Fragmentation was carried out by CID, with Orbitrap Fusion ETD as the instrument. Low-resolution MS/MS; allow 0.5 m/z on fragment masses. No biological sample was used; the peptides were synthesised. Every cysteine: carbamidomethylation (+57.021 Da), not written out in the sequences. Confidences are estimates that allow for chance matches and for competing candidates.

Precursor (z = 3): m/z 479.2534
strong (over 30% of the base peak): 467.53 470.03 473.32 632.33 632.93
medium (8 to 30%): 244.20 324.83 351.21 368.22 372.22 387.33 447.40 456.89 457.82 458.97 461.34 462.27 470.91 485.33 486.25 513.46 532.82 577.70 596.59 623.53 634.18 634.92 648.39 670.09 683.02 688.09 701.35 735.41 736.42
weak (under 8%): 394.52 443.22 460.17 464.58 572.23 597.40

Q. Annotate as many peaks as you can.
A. 244.20 -> y2 +PK, 372.22 -> y3 +Q, 485.33 -> y4 +L, 648.39 -> y5 +Y, 324.83 -> y5 2+, 735.41 -> y6 +S, 368.22 -> y6 2+, 632.33 -> y11 2+, 683.02 -> y12 2+ +T, 572.23 -> b6, 701.35 -> b7 +E, 351.21 -> b7 2+, 394.52 -> b8 2+ +S, 532.82 -> b10 2+ +YL, 467.53 -> b9-H2O 2+ or y4-H2O, 486.25 -> y4 M+1, 736.42 -> y6 M+1

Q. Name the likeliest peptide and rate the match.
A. ATGKDVESYLQPK
How sure: 99%